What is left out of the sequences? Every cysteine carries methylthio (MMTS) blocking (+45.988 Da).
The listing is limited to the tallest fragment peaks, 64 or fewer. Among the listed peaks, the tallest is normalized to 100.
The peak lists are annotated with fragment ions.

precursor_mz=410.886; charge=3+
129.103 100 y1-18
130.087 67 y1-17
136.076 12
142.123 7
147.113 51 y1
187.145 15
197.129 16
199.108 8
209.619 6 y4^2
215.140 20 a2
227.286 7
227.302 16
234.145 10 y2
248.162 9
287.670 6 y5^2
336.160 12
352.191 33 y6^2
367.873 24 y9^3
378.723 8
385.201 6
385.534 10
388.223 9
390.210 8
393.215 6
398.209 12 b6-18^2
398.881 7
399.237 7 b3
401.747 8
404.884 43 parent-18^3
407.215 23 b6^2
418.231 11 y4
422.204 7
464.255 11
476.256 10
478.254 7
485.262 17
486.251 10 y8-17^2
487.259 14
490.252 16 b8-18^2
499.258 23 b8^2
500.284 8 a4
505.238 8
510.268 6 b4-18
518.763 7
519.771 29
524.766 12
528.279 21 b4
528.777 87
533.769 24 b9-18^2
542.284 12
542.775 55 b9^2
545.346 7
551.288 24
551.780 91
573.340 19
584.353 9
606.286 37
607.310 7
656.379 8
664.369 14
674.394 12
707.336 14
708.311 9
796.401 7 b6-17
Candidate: ELREERPSSK - 99%
Modified residues: none
Formula: C50H87N17O19
Share of listed intensity explained: 48%
Bond coverage: 7 of 9
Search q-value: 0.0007
Order not shown by the fragments: L2-R3, P7-S8

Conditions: Species: Arabidopsis thaliana. Sample conditions: strain: Col-0; material: seedlings, 7-day-old; extract: streptavidin pull-down of biotinylated proteins, on-bead trypsin digest. Peptides were generated by digestion with trypsin. The fragmentation method was HCD, and the measurements were made on Orbitrap Exploris 480.